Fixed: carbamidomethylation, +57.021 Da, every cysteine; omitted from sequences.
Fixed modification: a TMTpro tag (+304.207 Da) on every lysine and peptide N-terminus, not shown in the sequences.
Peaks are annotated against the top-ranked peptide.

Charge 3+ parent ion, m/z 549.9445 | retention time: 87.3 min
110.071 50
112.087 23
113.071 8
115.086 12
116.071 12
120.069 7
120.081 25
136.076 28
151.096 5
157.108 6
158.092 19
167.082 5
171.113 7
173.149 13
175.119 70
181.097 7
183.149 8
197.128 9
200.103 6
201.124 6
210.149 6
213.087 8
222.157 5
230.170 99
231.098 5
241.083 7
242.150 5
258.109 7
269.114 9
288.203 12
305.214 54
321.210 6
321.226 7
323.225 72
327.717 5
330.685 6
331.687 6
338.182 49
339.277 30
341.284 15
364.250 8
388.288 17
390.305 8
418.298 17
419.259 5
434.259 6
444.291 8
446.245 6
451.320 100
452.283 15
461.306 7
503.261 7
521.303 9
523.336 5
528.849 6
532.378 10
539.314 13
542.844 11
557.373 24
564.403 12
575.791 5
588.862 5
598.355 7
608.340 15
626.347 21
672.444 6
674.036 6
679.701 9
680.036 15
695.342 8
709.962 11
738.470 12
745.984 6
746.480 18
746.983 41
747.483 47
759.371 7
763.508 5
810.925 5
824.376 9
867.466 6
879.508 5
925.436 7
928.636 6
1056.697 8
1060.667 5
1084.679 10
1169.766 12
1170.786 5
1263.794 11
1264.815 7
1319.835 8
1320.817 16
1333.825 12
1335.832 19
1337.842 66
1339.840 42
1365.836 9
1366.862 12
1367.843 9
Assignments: 175.12 (y1), 338.18 (y2), 695.34 (y5), 824.38 (y6), 452.28 (b1), 539.31 (b2), 626.35 (b3), 157.11 (y1-H2O), 158.09 (y1-NH3), 521.30 (b2-H2O), 608.34 (b3-H2O), 598.36 (a3), 112.09 (imm(R-NH3)), 120.08 (imm(F)), 136.08 (imm(Y)), 305.21 (intact tag)
Match: FSSPTEELDYR (confidence 99%)
Calculated monoisotopic mass: 1646.8113 Da | Mass error: +0.3 ppm | Matched intensity: 24% | Backbone bonds with an ion: 7 of 10 | Protein's organism: Homo sapiens | Neutral mass: 1646.812 Da

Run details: Taxon: Homo sapiens. Enzyme used for proteolysis: trypsin. The instrument in this experiment was Orbitrap Exploris 480; ions were fragmented by HCD.